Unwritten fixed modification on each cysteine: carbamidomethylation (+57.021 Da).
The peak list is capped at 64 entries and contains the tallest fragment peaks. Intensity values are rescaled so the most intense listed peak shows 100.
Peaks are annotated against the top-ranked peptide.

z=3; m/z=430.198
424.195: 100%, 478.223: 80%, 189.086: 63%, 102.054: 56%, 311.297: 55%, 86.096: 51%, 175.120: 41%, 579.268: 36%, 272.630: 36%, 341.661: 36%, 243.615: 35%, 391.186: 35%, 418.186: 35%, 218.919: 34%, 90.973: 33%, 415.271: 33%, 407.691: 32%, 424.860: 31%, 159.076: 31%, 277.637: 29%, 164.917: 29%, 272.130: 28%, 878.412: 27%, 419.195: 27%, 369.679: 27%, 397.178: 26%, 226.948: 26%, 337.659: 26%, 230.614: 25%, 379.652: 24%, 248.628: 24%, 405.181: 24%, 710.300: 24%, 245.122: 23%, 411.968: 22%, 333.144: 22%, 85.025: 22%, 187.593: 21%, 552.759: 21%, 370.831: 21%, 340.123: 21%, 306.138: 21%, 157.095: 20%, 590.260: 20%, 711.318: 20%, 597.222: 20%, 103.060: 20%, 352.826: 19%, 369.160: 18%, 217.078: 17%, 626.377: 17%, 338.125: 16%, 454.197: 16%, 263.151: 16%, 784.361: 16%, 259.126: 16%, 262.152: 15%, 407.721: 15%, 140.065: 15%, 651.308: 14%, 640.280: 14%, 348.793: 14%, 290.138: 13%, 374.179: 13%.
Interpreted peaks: 175.12: y(1) +R | 262.15: y(2) +S | 391.19: y(3) +E | 478.22: y(4) +S | 579.27: y(5) +T | 290.14: y(5)^2 | 878.41: y(8) +DLA | 710.30: b(7) | 245.12: y(2)-NH3 | 230.61: y(4)-H2O^2 | 397.18: b(8)-H2O^2 | 159.08: a(2) | 424.20: prec-H2O^3 | 340.12: int SHD | 86.10: imm L/I | 102.05: imm E
Match: GESHDLATSESR
Confidence: fairly high, 90%
Modifications: none
Formula: C50H81N17O23
Calculated monoisotopic mass: 1287.5691 Da
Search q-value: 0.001
From protein: Alpha/beta hydrolase (hydD, I3R523)
Protein positions: 246-257
Organism: Haloferax mediterranei
Neutral mass: 1287.572 Da

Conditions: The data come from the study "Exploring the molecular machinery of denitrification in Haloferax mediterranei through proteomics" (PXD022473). Source species: Haloferax mediterranei ATCC 33500. The sample: strain: R-4 (ATCC 33500); material: membrane fraction (detergent micelles); genotype: wild type; treatment: anaerobic with 50 mM nitrate (denitrifying); time: 6 days anaerobic incubation; medium: 20% salt water with 0.5% yeast extract; extract: Triton X-100 solubilised membrane proteins; method: reversed-phase peptide LC, positive ESI QTOF, Auto MS/MS. The proteins were cleaved with trypsin. The spectra were recorded with CID fragmentation.